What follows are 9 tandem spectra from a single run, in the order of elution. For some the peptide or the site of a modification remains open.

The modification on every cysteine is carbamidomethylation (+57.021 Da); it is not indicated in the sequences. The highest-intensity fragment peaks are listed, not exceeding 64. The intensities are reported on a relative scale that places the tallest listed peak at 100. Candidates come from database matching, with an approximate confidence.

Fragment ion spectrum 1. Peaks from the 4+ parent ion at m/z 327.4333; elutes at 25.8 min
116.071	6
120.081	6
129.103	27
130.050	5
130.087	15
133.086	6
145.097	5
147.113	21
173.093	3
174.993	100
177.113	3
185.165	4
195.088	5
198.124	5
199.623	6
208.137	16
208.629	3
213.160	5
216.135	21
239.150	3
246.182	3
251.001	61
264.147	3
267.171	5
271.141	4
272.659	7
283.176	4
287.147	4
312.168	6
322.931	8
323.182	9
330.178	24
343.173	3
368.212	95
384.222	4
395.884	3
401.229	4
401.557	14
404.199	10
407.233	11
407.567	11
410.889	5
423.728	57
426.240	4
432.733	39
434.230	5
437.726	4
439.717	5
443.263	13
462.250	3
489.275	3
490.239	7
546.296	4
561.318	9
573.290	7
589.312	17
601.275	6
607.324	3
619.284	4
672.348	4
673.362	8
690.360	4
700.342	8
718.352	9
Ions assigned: 120.081 [F immonium] | 129.103 [y1-H2O] | 130.087 [y1-NH3] | 147.113 [y1] | 198.124 [b2-H2O] | 216.135 [b2] | 246.182 [y2] | 312.168 [b3-H2O] | 322.931 [p-H2O++++] | 323.182 [p-H2O++++ isotope] | 330.178 [b3] | 343.173 [internal EGR] | 368.212 [y6++] | 407.233 [y10+++] | 407.567 [y10+++ isotope] | 423.728 [y7-H2O++] | 426.240 [b4-NH3] | 432.733 [y7++] | 443.263 [b4] | 489.275 [y8++] | 490.239 [internal GREF] | 546.296 [y9++]
Match: SKNLEGREFVK (confidence 99%)
Elemental formula: C57H95N17O18

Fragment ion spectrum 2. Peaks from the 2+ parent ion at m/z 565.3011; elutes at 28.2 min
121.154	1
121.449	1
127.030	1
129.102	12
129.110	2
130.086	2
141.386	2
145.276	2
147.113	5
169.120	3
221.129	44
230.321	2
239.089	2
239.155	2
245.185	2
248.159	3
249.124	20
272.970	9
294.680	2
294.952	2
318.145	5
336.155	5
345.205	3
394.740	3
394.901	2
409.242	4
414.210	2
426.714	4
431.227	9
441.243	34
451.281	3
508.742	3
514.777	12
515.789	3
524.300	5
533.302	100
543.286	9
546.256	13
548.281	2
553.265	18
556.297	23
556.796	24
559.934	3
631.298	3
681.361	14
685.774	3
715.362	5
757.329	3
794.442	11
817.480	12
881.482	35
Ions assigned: 129.102 [y1-H2O] | 130.086 [y1-NH3] | 147.113 [y1] | 221.129 [a2] | 248.159 [y2] | 249.124 [b2] | 318.145 [b3-H2O] | 336.155 [b3] | 409.242 [y8-CH4SO++] | 431.227 [b4-H2O] | 441.243 [y8++] | 514.777 [y9++] | 533.302 [p-CH4SO++] | 553.265 [y5] | 556.297 [p-H2O++] | 556.796 [p-H2O++ isotope] | 681.361 [y6] | 794.442 [y7] | 817.480 [y8-CH4SO] | 881.482 [y8]
Match: TFSLKGM(+15.99)TTK (confidence 99%)
Elemental formula: C49H84N12O16S

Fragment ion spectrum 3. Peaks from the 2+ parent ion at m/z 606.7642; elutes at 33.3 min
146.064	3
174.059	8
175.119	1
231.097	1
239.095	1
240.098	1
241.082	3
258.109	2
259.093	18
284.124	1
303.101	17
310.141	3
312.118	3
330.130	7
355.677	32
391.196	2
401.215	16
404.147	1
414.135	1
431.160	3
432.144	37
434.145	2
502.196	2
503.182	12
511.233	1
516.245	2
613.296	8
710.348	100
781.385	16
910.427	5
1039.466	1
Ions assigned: 175.119 [y1] | 240.098 [internal EQ-H2O] | 258.109 [internal EQ] | 310.141 [internal PPD] | 355.677 [y6++] | 391.196 [y7++] | 401.215 [y3] | 511.233 [y9-NH3++] | 516.245 [y4] | 613.296 [y5] | 710.348 [y6] | 781.385 [y7]
Match: (+43.01)-MEQAPPDPER (confidence 90%)
Elemental formula: C49H77N15O19S

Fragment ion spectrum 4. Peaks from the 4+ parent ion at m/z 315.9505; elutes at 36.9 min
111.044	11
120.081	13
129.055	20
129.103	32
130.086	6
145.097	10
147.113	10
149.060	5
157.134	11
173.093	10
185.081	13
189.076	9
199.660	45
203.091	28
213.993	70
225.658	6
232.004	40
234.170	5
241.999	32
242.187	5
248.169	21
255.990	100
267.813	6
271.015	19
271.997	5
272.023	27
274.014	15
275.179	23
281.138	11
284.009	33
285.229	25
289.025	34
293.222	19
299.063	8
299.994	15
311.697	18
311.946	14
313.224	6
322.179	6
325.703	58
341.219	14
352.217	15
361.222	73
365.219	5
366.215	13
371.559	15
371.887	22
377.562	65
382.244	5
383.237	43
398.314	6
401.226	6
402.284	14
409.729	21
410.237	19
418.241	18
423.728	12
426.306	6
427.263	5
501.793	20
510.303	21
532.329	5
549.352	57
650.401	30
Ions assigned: 120.081 [F immonium] | 129.103 [y1-H2O] | 130.086 [y1-NH3] | 147.113 [y1] | 242.187 [b2] | 275.179 [y4++] | 285.229 [a3] | 311.697 [p-NH3++++] | 311.946 [p-NH3++++ isotope] | 313.224 [b3] | 325.703 [y5++] | 352.217 [y6-H2O++] | 361.222 [y6++] | 383.237 [y10+++] | 398.314 [a4] | 402.284 [y3] | 409.729 [y7-NH3++] | 418.241 [y7++] | 426.306 [b4] | 427.263 [internal KALN] | 501.793 [y9-NH3++] | 510.303 [y9++] | 532.329 [y4-NH3] | 549.352 [y4] | 650.401 [y5]
Match: LKALNATFRVK (confidence 99%)
Elemental formula: C58H101N17O14

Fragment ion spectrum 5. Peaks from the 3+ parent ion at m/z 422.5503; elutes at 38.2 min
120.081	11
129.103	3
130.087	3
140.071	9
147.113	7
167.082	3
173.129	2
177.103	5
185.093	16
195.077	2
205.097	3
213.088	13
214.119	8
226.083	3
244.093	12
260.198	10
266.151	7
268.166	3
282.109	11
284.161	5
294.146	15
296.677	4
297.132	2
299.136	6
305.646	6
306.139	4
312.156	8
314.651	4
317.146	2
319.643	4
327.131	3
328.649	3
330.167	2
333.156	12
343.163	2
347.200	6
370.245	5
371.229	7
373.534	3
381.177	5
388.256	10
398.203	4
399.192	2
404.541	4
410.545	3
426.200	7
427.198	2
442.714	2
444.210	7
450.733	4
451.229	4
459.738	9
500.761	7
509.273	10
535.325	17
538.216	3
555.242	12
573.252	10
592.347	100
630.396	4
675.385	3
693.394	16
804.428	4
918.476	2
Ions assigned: 120.081 [F immonium] | 129.103 [y1-H2O] | 130.087 [y1-NH3] | 147.113 [y1] | 177.103 [internal GF-CO] | 205.097 [internal GF] | 213.088 [b2-H2O] | 214.119 [internal VN] | 226.083 [internal NE-H2O] | 244.093 [internal NE] | 260.198 [y2] | 268.166 [y4++] | 296.677 [y5++] | 312.156 [b3-H2O] | 330.167 [b3] | 333.156 [internal GFQ] | 343.163 [internal VNE] | 347.200 [y6++] | 370.245 [y3-H2O] | 371.229 [y3-NH3] | 388.256 [y3] | 426.200 [b4-H2O] | 444.210 [b4] | 459.738 [y8-H2O++] | 509.273 [y9-H2O++] | 535.325 [y4] | 555.242 [b5-H2O] | 573.252 [b5] | 592.347 [y5] | 675.385 [y6-H2O] | 693.394 [y6] | 804.428 [y7-H2O] | 918.476 [y8-H2O]
Match: ETVNETGFQLK (confidence 99%)
Elemental formula: C55H88N14O20

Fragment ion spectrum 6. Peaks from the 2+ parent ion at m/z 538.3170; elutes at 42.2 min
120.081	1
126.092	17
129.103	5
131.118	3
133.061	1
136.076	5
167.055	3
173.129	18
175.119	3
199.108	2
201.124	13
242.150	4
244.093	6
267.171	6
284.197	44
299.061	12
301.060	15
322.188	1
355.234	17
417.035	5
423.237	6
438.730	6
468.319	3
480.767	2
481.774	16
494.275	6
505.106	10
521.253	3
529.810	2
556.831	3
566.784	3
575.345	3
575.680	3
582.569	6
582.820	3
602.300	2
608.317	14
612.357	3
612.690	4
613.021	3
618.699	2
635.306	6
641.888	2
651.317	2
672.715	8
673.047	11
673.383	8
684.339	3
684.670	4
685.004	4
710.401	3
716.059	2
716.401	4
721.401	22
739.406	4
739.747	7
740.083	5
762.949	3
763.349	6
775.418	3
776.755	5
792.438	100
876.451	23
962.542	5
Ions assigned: 120.081 [F immonium] | 126.092 [K(ac)-NH3 immonium] | 175.119 [y1] | 242.150 [internal K(+42.01)A] | 267.171 [b2-NH3] | 284.197 [b2] | 322.188 [y2] | 355.234 [b3] | 423.237 [y3] | 468.319 [b4] | 481.774 [y8++] | 494.275 [y4] | 529.810 [p-NH3++] | 608.317 [y5] | 721.401 [y6] | 775.418 [y7-NH3] | 792.438 [y7] | 962.542 [y8]
Match: LK(+42.01)ALNATFR (confidence 60%) / (+42.01)-LKALNATFR (confidence 35%)

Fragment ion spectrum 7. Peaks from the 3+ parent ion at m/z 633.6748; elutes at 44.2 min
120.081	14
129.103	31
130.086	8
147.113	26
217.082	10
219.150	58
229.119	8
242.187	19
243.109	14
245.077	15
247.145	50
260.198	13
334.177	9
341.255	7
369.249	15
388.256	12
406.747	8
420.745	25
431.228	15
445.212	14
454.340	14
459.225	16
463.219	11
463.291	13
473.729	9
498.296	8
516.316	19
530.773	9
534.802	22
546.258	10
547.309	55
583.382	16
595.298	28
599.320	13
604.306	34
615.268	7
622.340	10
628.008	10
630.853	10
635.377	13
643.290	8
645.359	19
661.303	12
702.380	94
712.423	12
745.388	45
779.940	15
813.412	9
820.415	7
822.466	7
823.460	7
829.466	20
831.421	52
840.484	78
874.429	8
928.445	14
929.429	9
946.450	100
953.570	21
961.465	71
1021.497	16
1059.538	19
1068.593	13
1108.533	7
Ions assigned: 129.103 [y1-H2O] | 130.086 [y1-NH3] | 147.113 [y1] | 217.082 [internal N(+0.98)E-CO] | 229.119 [internal IN(+0.98)] | 242.187 [b2] | 245.077 [internal N(+0.98)E] | 260.198 [y2] | 341.255 [b3] | 388.256 [y3] | 420.745 [b7++] | 454.340 [b4] | 473.729 [y8++] | 516.316 [y4] | 534.802 [b9++] | 583.382 [b5] | 599.320 [b10++] | 645.359 [y5] | 702.380 [y6] | 712.423 [b6] | 813.412 [y7-H2O] | 820.415 [b14++] | 822.466 [b7-H2O] | 823.460 [b7-NH3] | 831.421 [y7] | 840.484 [b7] | 928.445 [y8-H2O] | 929.429 [y8-NH3] | 946.450 [y8] | 953.570 [b8] | 1059.538 [y9] | 1068.593 [b9]
Match: IKVLEEQIN(+0.98)EGEQQLK (confidence 99%)
Elemental formula: C82H139N21O30

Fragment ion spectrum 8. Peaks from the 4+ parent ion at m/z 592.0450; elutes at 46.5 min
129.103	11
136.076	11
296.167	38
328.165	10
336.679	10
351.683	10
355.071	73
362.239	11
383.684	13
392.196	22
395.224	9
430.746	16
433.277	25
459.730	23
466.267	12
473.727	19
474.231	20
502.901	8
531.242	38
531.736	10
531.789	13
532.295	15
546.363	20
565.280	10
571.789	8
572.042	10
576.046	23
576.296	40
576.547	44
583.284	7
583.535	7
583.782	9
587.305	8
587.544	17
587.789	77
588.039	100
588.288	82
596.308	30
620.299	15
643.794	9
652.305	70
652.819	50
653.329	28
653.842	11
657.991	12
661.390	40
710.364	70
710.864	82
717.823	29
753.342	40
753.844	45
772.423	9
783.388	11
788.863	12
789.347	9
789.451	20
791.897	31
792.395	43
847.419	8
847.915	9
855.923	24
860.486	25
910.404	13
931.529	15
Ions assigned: 129.103 [y1-H2O] | 136.076 [Y immonium] | 328.165 [b5++] | 362.239 [y3] | 383.684 [b6-NH3++] | 392.196 [b6++] | 395.224 [y7++] | 430.746 [y8++] | 433.277 [y4] | 466.267 [y9++] | 473.727 [b7++] | 474.231 [b7++ isotope] | 531.242 [b8++] | 531.789 [y10++] | 532.295 [y10++ isotope] | 546.363 [y5] | 576.046 [p-CH4SO++++] | 576.296 [p-CH4SO++++ isotope] | 576.547 [p-CH4SO++++ 2nd isotope] | 587.305 [y11-H2O++] | 587.544 [p-H2O++++] | 587.789 [b9++] | 588.288 [b9++ isotope] | 596.308 [y11++] | 643.794 [b10-NH3++] | 652.305 [b10++] | 661.390 [y6] | 710.364 [y13++] | 710.864 [y13++ isotope] | 717.823 [b11++] | 753.342 [b12++] | 753.844 [b12++ isotope] | 772.423 [y7-NH3] | 783.388 [b6] | 788.863 [b13++] | 789.451 [y7] | 791.897 [y14++] | 792.395 [y14++ isotope] | 847.419 [y15-NH3++] | 847.915 [y15-NH3++ isotope] | 855.923 [y15++] | 860.486 [y8] | 910.404 [b15++] | 931.529 [y9]
Match: KHELM(+15.99)QYDLEMAAQDLASKK (confidence 99%)
Elemental formula: C101H165N27O34S2

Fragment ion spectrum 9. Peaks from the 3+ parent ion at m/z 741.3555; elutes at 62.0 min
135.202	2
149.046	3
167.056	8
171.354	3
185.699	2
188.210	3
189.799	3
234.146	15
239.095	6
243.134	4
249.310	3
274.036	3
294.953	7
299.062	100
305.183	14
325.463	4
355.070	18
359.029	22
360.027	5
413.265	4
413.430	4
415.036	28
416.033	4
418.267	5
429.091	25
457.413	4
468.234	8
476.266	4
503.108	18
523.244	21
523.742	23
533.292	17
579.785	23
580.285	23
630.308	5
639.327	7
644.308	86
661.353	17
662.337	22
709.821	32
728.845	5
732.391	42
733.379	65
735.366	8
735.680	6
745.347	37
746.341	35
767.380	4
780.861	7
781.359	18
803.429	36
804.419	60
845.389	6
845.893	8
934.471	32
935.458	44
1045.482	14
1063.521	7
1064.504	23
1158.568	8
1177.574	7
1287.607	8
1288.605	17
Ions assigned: 234.146 [y2] | 243.134 [internal EL] | 305.183 [y3] | 418.267 [y4] | 468.234 [y9++] | 523.244 [b8++] | 523.742 [y10-H2O++] | 533.292 [y5] | 579.785 [b9++] | 580.285 [y11-H2O++] | 639.327 [b5] | 644.308 [b10++] | 662.337 [y6] | 709.821 [b11++] | 733.379 [y7] | 735.680 [p-NH3+++] | 745.347 [b12++] | 767.380 [b6] | 780.861 [b13++] | 804.419 [y8] | 845.389 [b14++] | 845.893 [b14++ isotope] | 935.458 [y9] | 1045.482 [b8] | 1064.504 [y10] | 1158.568 [b9] | 1177.574 [y11] | 1287.607 [b10]
Match: KHELMQYDLEMAAQ(+0.98)DLASK (confidence 98%)
Elemental formula: C95H152N24O33S2

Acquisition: Species of origin: Homo sapiens. Digest: trypsin. The data were collected using HCD fragmentation.